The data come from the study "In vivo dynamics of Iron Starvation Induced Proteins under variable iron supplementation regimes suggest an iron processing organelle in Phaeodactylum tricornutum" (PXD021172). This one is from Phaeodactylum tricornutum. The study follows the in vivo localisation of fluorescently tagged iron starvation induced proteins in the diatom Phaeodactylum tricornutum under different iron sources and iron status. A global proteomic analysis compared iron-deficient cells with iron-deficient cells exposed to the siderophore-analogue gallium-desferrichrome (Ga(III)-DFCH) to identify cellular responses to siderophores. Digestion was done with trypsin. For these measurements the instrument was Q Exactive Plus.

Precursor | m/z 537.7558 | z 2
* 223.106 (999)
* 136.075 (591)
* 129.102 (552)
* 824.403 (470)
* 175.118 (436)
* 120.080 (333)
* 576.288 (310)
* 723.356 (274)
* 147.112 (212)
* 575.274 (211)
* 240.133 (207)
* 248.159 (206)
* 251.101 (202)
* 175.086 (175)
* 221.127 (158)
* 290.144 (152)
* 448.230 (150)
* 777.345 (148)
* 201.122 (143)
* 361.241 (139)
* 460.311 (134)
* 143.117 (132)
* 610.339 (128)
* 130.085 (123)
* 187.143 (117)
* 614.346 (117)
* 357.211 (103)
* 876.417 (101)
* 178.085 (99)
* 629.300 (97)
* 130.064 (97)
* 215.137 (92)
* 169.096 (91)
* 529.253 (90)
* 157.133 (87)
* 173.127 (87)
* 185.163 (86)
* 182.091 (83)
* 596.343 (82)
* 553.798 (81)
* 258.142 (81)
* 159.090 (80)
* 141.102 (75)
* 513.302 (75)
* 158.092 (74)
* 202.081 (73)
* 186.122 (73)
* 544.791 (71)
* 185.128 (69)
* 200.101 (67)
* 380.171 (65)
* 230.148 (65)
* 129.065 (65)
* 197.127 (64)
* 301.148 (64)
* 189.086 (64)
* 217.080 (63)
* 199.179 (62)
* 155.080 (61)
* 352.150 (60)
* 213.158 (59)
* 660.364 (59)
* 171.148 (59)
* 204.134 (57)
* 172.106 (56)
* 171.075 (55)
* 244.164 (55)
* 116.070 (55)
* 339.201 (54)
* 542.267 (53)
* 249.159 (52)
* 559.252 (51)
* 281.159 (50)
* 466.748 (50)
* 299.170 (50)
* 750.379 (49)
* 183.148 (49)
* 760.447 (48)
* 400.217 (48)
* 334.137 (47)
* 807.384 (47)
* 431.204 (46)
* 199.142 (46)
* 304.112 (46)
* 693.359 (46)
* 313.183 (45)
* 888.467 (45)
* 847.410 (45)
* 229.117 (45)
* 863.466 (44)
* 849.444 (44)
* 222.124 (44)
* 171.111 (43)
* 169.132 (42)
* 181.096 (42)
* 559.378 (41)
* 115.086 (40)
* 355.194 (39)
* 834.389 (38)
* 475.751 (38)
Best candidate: SYTFQC[Carbamidomethyl]LR
Match confidence: very high, 99%
Precursor mass error: +0.6 ppm
Bond coverage: 5 of 7
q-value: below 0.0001
Protein's organism: Phaeodactylum tricornutum
Order taken from the database: S1-Y2, C6-L7
Fragment matches:
imm. F	120.080
imm. Y	136.075
y1-NH3	158.092
y1	175.118
a2	223.106
b2	251.101
b3-H2O	334.137
b3	352.150
y3-NH3	431.204
y3	448.230
y4	576.288
y5	723.356
y6-NH3	807.384
y6	824.403
Probably mixed in: EKVTGAQVHVGIPASNVVITK (4+), giving y1 147.112, y2 248.159, b2 258.142, b3 357.211, y3 361.241, y4 460.311, y5 559.378, y7 760.447